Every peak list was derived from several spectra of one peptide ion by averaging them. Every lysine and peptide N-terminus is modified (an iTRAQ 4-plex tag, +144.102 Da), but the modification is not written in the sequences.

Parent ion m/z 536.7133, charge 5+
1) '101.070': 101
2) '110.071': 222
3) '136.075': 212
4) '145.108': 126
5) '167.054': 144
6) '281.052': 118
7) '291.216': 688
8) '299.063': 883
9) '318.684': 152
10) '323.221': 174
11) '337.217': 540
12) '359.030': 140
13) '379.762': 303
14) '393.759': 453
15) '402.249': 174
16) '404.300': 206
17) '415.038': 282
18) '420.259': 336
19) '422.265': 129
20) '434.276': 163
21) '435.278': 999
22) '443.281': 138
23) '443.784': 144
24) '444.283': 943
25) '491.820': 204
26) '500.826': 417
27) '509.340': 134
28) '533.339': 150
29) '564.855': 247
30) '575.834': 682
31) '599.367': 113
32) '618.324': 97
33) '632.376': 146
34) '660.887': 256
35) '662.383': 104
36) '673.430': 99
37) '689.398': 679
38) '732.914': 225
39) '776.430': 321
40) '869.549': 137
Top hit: KQQITIQSSGGLSKEEIEK (prob. 0.99)
Mods: only the fixed ones | Formula: C105[13C]12H203N29[15N]4O37 | Theoretical neutral mass: 2678.5302 Da | Share of listed intensity explained: 70% | Backbone bonds with an ion: 14 of 18
Labelled peaks:
y1 291.216
y2 420.259
y3 533.339
y4 662.383
y7^2 575.834
y8^2 632.376
y9^2 660.887
y10^2 689.398
y11^2 732.914
y12^2 776.430
b3 673.430
b3^2 337.217
b4^2 393.759
b5^2 444.283
b6^2 500.826
b7^2 564.855
y2-H2O 402.249
b5-H2O 869.549
b5-H2O^2 435.278
b6-H2O^2 491.820
b8-H2O^2 599.367
int(SKEE) 618.324
imm(Q) 101.070
tag ion 145.108

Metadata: Source species: Plasmodium falciparum. How were the ions fragmented? By HCD.